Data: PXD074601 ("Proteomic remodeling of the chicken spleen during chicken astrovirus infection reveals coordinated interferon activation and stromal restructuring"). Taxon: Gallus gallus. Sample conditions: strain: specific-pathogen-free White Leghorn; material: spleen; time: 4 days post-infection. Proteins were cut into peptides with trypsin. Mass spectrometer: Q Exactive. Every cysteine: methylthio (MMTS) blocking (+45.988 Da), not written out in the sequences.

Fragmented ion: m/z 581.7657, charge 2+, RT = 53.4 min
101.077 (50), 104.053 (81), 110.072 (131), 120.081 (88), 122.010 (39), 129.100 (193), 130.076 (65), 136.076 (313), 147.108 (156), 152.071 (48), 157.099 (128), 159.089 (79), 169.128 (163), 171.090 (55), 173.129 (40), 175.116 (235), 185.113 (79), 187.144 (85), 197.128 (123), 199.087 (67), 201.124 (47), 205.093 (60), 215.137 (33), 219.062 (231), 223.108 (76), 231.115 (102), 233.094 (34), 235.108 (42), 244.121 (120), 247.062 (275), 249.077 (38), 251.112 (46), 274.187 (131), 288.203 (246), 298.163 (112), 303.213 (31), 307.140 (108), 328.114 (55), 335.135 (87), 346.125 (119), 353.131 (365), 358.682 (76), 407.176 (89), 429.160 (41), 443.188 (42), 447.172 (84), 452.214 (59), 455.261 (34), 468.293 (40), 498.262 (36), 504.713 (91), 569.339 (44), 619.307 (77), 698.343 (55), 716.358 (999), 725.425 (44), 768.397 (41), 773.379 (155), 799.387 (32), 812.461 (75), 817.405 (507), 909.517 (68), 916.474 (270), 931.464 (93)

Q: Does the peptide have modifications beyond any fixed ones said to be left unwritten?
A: No modification to report.

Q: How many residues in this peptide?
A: Its length is 10 residues.

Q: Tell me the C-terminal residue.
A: Arginine (R).

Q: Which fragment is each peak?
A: y2 +VR at 274.187, y5 +SEE at 619.307, y6 +P at 716.358, y6^2+ at 358.682, y7 +T at 817.405, y8 +V at 916.474, b3 +CPV at 346.125, b4 +T at 447.172, y6-H2O at 698.343, y7-H2O at 799.387, y9-H2O^2+ at 498.262, b3-H2O at 328.114, b4-H2O at 429.160, a1 at 122.010, a2 at 219.062

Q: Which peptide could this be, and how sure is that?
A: CPVTPSEEVR, probability 99%